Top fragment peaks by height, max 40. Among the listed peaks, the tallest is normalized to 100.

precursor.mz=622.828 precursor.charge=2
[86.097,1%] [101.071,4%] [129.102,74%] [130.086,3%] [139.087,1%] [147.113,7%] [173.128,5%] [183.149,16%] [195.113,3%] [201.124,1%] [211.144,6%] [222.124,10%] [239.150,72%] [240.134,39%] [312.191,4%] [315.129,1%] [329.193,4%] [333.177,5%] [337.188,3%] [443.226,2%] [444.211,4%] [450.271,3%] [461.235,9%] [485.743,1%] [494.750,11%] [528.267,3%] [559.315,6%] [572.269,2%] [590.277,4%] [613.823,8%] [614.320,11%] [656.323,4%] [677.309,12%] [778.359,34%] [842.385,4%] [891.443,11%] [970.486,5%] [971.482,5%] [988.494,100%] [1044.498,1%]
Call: QKPITSEQGEK (confidence 99%)
Chemical formula: C52H89N15O20
Protein: CDC42 (MEDL_28410, A0A8S3S230)
Protein's organism: Mytilus edulis
Measured neutral mass: 1243.641 Da
Annotation: 147.113 = y1 | 333.177 = y3 | 461.235 = y4 | 590.277 = y5 | 677.309 = y6 | 778.359 = y7 | 891.443 = y8 | 988.494 = y9 | 494.750 = y9++ | 129.102 = y1-H2O | 130.086 = y1-NH3 | 443.226 = y4-H2O | 444.211 = y4-NH3 | 572.269 = y5-H2O | 970.486 = y9-H2O | 485.743 = y9-H2O++ | 239.150 = b2-H2O | 240.134 = b2-NH3 | 337.188 = b3-NH3 | 450.271 = b4-NH3 | 101.071 = a1 | 613.823 = precursor-H2O++ | 614.320 = precursor-NH3++ | 183.149 = internal PI-CO | 211.144 = internal PI | 312.191 = internal PIT | 315.129 = internal EQG | 528.267 = internal PITSE | 656.323 = internal PITSEQ | 86.097 = Imm-L/I | 971.482 = y9-H2O M+1

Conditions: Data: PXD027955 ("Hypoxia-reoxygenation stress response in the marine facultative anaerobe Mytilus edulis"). Source organism: Mytilus edulis. Conditions of this sample: material: digestive gland mitochondria; extract: phosphoprotein enrichment; treatment: hypoxia-reoxygenation (10 min anoxia, 15 min reoxygenation). Proteins were proteolysed with trypsin. Measured on Q Exactive.